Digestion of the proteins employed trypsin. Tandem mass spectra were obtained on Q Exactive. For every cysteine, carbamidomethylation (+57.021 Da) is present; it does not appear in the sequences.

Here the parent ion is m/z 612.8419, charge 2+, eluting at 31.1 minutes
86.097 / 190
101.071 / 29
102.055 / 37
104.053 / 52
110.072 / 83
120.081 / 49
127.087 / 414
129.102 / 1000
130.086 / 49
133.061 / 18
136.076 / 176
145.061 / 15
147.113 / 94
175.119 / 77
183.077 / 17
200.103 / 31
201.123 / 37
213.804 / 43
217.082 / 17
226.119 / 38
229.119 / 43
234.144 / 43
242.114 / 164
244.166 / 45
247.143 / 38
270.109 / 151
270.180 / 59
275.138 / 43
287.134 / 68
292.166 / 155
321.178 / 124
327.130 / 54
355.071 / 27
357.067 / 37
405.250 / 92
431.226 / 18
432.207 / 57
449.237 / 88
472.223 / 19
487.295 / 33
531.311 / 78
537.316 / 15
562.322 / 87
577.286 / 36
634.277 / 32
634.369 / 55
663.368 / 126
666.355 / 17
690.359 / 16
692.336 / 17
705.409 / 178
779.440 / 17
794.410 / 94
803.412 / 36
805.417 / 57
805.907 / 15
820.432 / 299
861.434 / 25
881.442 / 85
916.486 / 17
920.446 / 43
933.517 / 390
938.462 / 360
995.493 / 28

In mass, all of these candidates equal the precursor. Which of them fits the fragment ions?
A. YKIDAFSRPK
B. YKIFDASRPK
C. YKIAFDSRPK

Option A.

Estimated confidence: near certain, 99%
Interpreted peaks: y1-H2O+ at 129.102 | y8+ at 933.517 | y7+ at 820.432 | immonium L/I at 86.097 | y6+ at 705.409 | immonium Y at 136.076 | b2+ at 292.166 | y1+ at 147.113 | b3+ at 405.250 | y9++ at 531.311 | y5+ at 634.369 | immonium F at 120.081 | y1-NH3+ at 130.086 | y2+ at 244.166 | b2-NH3+ at 275.138 | y7-NH3+ at 803.412 | y4+ at 487.295 | y8-NH3+ at 916.486